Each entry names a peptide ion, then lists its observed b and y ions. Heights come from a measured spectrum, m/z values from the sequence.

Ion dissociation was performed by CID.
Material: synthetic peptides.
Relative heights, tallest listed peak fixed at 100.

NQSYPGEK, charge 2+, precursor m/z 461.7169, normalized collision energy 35
147.113 3 y(1)
243.109 37 b(2)
276.155 4 y(2)
297.150 2 y(5)^2+
330.141 12 b(3)
333.177 4 y(3)
404.695 16 y(7)^2+
430.230 26 y(4)
493.204 2 b(4)
590.257 3 b(5)
593.293 17 y(5)
647.278 1 b(6)
680.325 100 y(6)
776.321 4 b(7)
808.384 1 y(7)

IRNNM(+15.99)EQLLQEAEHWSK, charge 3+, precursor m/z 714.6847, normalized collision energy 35
210.616 1 y(3)^2+
234.145 2 y(2)
249.643 1 b(4)^2+
270.192 1 b(2)
279.145 1 y(4)^2+
323.160 1 b(5)^2+
379.185 2 y(6)^2+
384.235 1 b(3)
387.682 2 b(6)^2+
420.224 8 y(3)
443.706 2 y(7)^2+
451.711 7 b(7)^2+
507.736 2 y(8)^2+
508.253 10 b(8)^2+
557.283 9 y(4)
564.795 10 b(9)^2+
620.820 4 y(10)^2+
628.824 2 b(10)^2+
645.314 3 b(5)
684.849 4 y(11)^2+
686.326 12 y(5)
693.346 100 b(11)^2+
728.864 2 b(12)^2+
749.370 2 y(12)^2+
757.363 17 y(6)
774.356 5 b(6)
793.386 3 b(13)^2+
822.888 1 y(13)^2+
861.915 14 b(14)^2+
879.909 1 y(14)^2+
886.405 22 y(7)
902.415 15 b(7)
936.931 2 y(15)^2+
954.955 16 b(15)^2+
998.471 23 b(16)^2+
1014.464 21 y(8)
1015.499 25 b(8)
1127.548 11 y(9)
1128.583 14 b(9)
1240.632 3 y(10)
1256.642 2 b(10)
1368.691 1 y(11)
1385.684 1 b(11)
1456.721 1 b(12)
1497.733 1 y(12)
1585.764 2 b(13)
1722.823 1 b(14)

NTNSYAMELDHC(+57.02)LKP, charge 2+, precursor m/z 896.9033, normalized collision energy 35
330.141 1 b(3)
357.250 1 y(3)
417.173 3 b(4)
441.729 1 y(7)^2+
506.250 1 y(8)^2+
517.280 7 y(4)
580.236 2 b(5)
607.289 1 y(10)^2+
638.767 3 b(11)^2+
651.273 3 b(6)
654.339 20 y(5)
688.820 2 y(11)^2+
718.782 4 b(12)^2+
732.336 5 y(12)^2+
769.366 11 y(6)
775.324 8 b(13)^2+
782.314 3 b(7)
789.358 11 y(13)^2+
839.372 30 b(14)^2+
839.882 9 y(14)^2+
882.450 10 y(7)
911.356 2 b(8)
1011.493 15 y(8)
1024.440 3 b(9)
1139.467 7 b(10)
1142.533 19 y(9)
1213.570 24 y(10)
1276.526 12 b(11)
1376.634 8 y(11)
1436.557 8 b(12)
1463.666 6 y(12)
1549.641 100 b(13)
1577.709 2 y(13)
1677.736 3 b(14)

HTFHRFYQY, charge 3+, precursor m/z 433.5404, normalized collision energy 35
182.081 20 y(1)
239.114 5 b(2)
262.124 2 b(4)^2+
310.140 5 y(2)
340.175 3 b(5)^2+
386.182 1 b(3)
388.690 3 y(5)^2+
413.709 4 b(6)^2+
457.219 2 y(6)^2+
473.203 1 y(3)
495.241 8 b(7)^2+
523.241 1 b(4)
559.270 100 b(8)^2+
581.277 1 y(8)^2+
620.271 4 y(4)
679.342 1 b(5)
776.373 1 y(5)
826.411 1 b(6)
989.474 1 b(7)

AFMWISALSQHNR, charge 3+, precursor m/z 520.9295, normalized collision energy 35
175.119 1 y(1)
213.614 1 y(3)^2+
219.113 31 b(2)
277.643 1 y(4)^2+
289.162 2 y(2)
321.159 4 y(5)^2+
350.153 11 b(3)
377.701 3 y(6)^2+
426.221 2 y(3)
456.736 36 y(8)^2+
513.278 20 y(9)^2+
536.233 8 b(4)
554.279 1 y(4)
636.813 1 b(11)^2+
641.311 4 y(5)
649.317 6 b(5)
671.838 100 y(11)^2+
736.349 2 b(6)
754.395 1 y(6)
807.386 1 b(7)
825.433 1 y(7)
912.465 1 y(8)
920.470 1 b(8)
1007.502 1 b(9)
1025.549 1 y(9)
1135.560 1 b(10)
1211.628 1 y(10)

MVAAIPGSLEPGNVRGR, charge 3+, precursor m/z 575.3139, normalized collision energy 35
175.119 1 y(1)
231.116 8 b(2)
232.140 1 y(2)
244.159 1 y(4)^2+
301.180 1 y(5)^2+
302.153 4 b(3)
373.190 9 b(4)
378.217 2 y(7)^2+
388.242 1 y(3)
442.738 1 y(8)^2+
486.274 25 b(5)
487.310 6 y(4)
542.797 1 y(10)^2+
571.307 1 y(11)^2+
583.327 1 b(6)
601.353 1 y(5)
619.834 74 y(12)^2+
640.349 1 b(7)
658.374 1 y(6)
676.376 18 y(13)^2+
711.894 15 y(14)^2+
727.381 1 b(8)
747.413 100 y(15)^2+
755.427 1 y(7)
775.411 1 b(16)^2+
796.947 7 y(16)^2+
840.465 1 b(9)
969.507 1 b(10)
997.554 1 y(9)
1066.560 1 b(11)
1084.586 1 y(10)
1123.582 1 b(12)
1336.693 1 b(14)

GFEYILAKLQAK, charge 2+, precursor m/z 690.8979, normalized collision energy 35
205.097 7 b(2)
218.150 5 y(2)
334.140 14 b(3)
346.208 5 y(3)
386.258 3 y(7)^2+
442.800 6 y(8)^2+
459.293 36 y(4)
497.203 22 b(4)
518.297 1 b(9)^2+
524.332 37 y(9)^2+
582.327 14 b(10)^2+
587.388 35 y(5)
588.853 32 y(10)^2+
610.287 25 b(5)
617.845 2 b(11)^2+
658.425 78 y(6)
662.387 9 y(11)^2+
723.371 17 b(6)
771.509 100 y(7)
794.408 21 b(7)
884.593 50 y(8)
922.503 4 b(8)
1035.587 15 b(9)
1047.656 24 y(9)
1163.646 15 b(10)
1176.699 6 y(10)
1234.683 12 b(11)

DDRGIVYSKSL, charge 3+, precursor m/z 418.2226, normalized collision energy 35
132.102 3 y(1)
174.118 1 y(3)^2+
194.085 1 b(3)^2+
217.634 2 y(4)^2+
219.134 2 y(2)
231.061 1 b(2)
279.138 9 b(5)^2+
299.166 57 y(5)^2+
328.672 76 b(6)^2+
347.229 4 y(3)
348.700 57 y(6)^2+
405.242 1 y(7)^2+
410.203 7 b(7)^2+
433.753 1 y(8)^2+
434.261 33 y(4)
444.184 2 b(4)
453.719 5 b(8)^2+
511.803 1 y(9)^2+
557.268 62 b(5)
561.283 5 b(10)^2+
569.317 2 y(10)^2+
597.324 100 y(5)
656.336 36 b(6)
696.393 11 y(6)
809.477 1 y(7)
819.400 1 b(7)
906.432 1 b(8)

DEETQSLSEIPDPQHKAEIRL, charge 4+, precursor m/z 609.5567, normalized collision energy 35
201.147 1 y(3)^2+
245.077 11 b(2)
288.203 1 y(2)
289.512 1 y(7)^3+
301.187 1 y(5)^2+
332.198 1 y(8)^3+
364.549 1 y(9)^3+
365.235 1 y(6)^2+
374.119 5 b(3)
401.287 3 y(3)
433.764 1 y(7)^2+
435.242 32 y(11)^3+
475.167 4 b(4)
497.793 1 y(8)^2+
515.951 3 y(13)^3+
530.330 4 y(4)
544.962 15 y(14)^3+
546.320 15 y(9)^2+
582.656 4 y(15)^3+
601.367 5 y(5)
603.226 1 b(5)
603.833 1 y(10)^2+
611.667 1 y(16)^3+
612.287 1 b(16)^3+
652.359 100 y(11)^2+
654.353 14 y(17)^3+
678.980 1 b(18)^3+
688.036 16 y(18)^3+
690.258 4 b(6)
708.902 14 y(12)^2+
716.675 1 b(19)^3+
729.462 2 y(6)
768.708 5 b(20)^3+
773.423 7 y(13)^2+
774.064 5 y(20)^3+
803.342 4 b(7)
816.939 27 y(14)^2+
866.521 1 y(7)
873.481 2 y(15)^2+
890.374 1 b(8)
916.997 2 y(16)^2+
917.926 2 b(16)^2+
953.445 1 b(17)^2+
981.026 1 y(17)^2+
994.579 1 y(8)
1017.966 1 b(18)^2+
1019.416 16 b(9)
1031.550 1 y(18)^2+
1074.508 1 b(19)^2+
1091.632 1 y(9)
1132.500 2 b(10)
1160.593 1 y(20)^2+
1206.659 1 y(10)
1229.553 1 b(11)
1303.712 1 y(11)
1344.580 1 b(12)

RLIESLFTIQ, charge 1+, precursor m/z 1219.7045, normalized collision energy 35
383.277 1 b(3)
508.277 2 y(4)
512.319 28 b(4)
599.351 5 b(5)
708.393 1 y(6)
712.435 7 b(6)
837.435 1 y(7)
859.504 9 b(7)
960.551 33 b(8)
1073.635 100 b(9)

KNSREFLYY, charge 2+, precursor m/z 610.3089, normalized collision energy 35
182.081 2 y(1)
243.145 1 b(2)
308.164 1 b(5)^2+
330.177 1 b(3)
345.145 18 y(2)
381.698 1 b(6)^2+
438.240 12 b(7)^2+
445.724 1 y(6)^2+
458.229 1 y(3)
486.278 2 b(4)
489.240 1 y(7)^2+
519.772 100 b(8)^2+
546.261 1 y(8)^2+
615.321 3 b(5)
734.340 1 y(5)
762.389 7 b(6)
875.473 29 b(7)
890.441 1 y(6)
977.473 5 y(7)
1038.537 7 b(8)
1091.516 19 y(8)